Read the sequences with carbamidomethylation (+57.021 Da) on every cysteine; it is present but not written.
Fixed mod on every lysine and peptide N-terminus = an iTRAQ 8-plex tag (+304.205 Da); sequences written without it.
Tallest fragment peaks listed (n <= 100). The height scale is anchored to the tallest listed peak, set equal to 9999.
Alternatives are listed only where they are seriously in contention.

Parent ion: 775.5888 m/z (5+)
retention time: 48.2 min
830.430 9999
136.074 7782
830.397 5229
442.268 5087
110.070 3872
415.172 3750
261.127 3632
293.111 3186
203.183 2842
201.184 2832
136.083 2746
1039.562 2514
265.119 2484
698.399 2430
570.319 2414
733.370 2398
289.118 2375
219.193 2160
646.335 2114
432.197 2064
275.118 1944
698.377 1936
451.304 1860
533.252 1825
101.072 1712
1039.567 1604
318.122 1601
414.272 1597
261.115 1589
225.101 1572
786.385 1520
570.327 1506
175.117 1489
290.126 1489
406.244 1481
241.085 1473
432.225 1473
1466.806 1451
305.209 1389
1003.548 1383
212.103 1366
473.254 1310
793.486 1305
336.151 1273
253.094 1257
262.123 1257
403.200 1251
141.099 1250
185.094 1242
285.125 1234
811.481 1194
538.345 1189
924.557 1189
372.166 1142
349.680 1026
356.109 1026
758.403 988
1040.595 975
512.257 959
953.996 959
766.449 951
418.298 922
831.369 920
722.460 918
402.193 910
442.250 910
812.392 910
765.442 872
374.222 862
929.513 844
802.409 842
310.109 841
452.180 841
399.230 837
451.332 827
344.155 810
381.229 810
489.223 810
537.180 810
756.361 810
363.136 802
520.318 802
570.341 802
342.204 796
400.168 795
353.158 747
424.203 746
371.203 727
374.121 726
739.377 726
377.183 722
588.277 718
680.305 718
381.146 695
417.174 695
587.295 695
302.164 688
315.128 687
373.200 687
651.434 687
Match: HQQLLDLAQDHFSSVSQVYEEDAVPSITPCR
Confidence: 0.90
Other contenders: -
Mods: only the fixed ones; Formula: C161[13C]7H261N46[15N]O56S; Monoisotopic mass: 3872.8946 Da; Precursor error: +3.4 ppm; Share of listed intensity explained: 40%; Bond coverage: 13 of 30; Source protein: Cytochrome b-c1 complex subunit 1, mitochondrial (Uqcrc1, Q68FY0); Residues: 239-269; Protein's organism: Rattus norvegicus; Observed mass: 3872.908 Da; Residues the ladder does not order: L7-D10, H11-V24, P29-C30
Fragment matches:
  101.072 immonium Q
  110.070 immonium H
  136.074 immonium Y
  175.117 y1
  315.128 int. AQD
  318.122 y2-NH3
  342.204 int. LLD
  356.109 int. EED-H2O
  372.166 int. HFS
  374.121 int. EED
  406.244 b4++
  414.272 a1
  415.172 y3-NH3
  432.197 y3
  442.268 b1
  533.252 y4
  537.180 int. YEED
  570.327 b2
  646.335 y5
  698.399 b3
  733.370 y6
  811.481 b4
  812.392 y7-H2O
  830.430 y7
  924.557 b5
  953.996 b14-H2O++
  1039.567 b6
  1466.806 b10

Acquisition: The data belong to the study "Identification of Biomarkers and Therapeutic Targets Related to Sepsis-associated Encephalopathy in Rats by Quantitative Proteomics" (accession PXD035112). This sample is of Rattus norvegicus origin. Sample conditions: strain: Sprague-Dawley; material: whole brain tissue; time: 24 h after surgery; mixed groups: cecal ligation and puncture sepsis and sham surgery. Digestion enzyme: trypsin. Spectrometer: TripleTOF 5600.